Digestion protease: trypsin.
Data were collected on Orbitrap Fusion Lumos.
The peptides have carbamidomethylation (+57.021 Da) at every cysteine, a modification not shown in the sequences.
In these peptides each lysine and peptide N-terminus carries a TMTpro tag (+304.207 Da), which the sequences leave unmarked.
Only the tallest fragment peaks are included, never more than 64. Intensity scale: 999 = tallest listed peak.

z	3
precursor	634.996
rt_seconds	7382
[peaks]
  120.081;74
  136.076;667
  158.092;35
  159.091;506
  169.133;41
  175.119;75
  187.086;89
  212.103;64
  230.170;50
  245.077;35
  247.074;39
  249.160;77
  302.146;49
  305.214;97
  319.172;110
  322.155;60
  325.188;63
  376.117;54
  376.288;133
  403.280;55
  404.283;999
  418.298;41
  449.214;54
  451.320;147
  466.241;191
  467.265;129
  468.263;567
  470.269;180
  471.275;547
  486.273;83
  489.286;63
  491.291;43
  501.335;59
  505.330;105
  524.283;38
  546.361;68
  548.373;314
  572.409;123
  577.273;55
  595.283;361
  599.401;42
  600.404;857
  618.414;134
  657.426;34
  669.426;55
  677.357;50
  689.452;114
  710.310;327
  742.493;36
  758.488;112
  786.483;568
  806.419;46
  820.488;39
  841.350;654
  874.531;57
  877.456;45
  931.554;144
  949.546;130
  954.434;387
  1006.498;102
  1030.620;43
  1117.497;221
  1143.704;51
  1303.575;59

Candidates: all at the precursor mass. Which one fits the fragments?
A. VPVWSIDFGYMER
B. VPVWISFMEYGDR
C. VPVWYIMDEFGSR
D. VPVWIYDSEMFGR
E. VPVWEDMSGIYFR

VPVWYIMDEFGSR, labeled C. b and y ions matched to peaks: 7 for A, 7 for B, 14 for C, 8 for D and 7 for E.

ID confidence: 99%
Fragment assignments: immonium F at 120.081, immonium Y at 136.076, y1-NH3 at 158.092, immonium W at 159.091, y1 at 175.119, internal DE at 245.077, internal MD at 247.074, y3-NH3 at 302.146, cleaved tag at 305.214, y3 at 319.172, internal MDE at 376.117, a1 at 376.288, b1 at 404.283, y4-NH3 at 449.214, y4 at 466.241, b2 at 501.335, a3 at 572.409, y5-H2O at 577.273, y5 at 595.283, b3 at 600.404, y6 at 710.310, a4 at 758.488, b4 at 786.483, y7 at 841.350, b5 at 949.546, y8 at 954.434, y9 at 1117.497, y10 at 1303.575